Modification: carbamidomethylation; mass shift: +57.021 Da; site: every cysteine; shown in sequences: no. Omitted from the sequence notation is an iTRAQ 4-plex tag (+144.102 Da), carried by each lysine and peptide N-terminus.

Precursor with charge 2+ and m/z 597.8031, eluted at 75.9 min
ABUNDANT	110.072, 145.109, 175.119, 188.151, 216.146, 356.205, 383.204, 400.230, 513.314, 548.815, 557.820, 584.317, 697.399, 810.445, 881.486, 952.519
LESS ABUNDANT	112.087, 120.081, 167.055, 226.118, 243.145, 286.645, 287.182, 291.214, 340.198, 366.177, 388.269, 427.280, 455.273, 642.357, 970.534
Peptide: AAS[Phospho]VELPQR (prob. 0.99)
PTMs: phosphorylation on S3
Elemental formula: C45[13C]3H84N14[15N]O18P
Monoisotopic mass: 1193.5927 Da
Explained intensity: 72%
Bonds covered: 6 of 8
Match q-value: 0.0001
Protein match: Striated muscle-specific serine/threonine-protein kinase (Speg, Q62407)
Location: 2040-2048
Organism: Mus musculus
Measured neutral mass: 1193.592 Da
Order not shown by the fragments: S3-V4, P7-Q8
What each peak is: 548.815 [prec-98^2] | 175.119 [y1] | 513.314 [y4] | 383.204 [y3-17] | 145.109 [tag ion] | 584.317 [b5-98] | 400.230 [y3] | 881.486 [y8-98] | 188.151 [a1] | 810.445 [y7-98] | 356.205 [b3-98] | 216.146 [b1] | 697.399 [b6-98] | 226.118 [int PQ] | 455.273 [b4-98] | 642.357 [y5] | 112.087 [imm. R-17] | 287.182 [b2]

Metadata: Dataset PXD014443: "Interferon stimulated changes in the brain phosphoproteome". Organism: Mus musculus. The study asks how type I interferon (IFN-α) changes protein phosphorylation in the brain. Primary mouse microglia and astrocytes were treated with IFN-α for 0, 5, 15 and 30 min, and cerebella of transgenic GIFN39 mice with brain-targeted IFN-α production were compared with wild-type mice. Conditions were multiplexed with isobaric labels, and peptides were split into phospho-enriched and non-phosphorylated populations with HILIC fractionation. The sample: material: primary astrocytes; extract: singly phosphorylated peptides; fraction: 2. Peptides were generated by digestion with trypsin. Instrument: Q Exactive.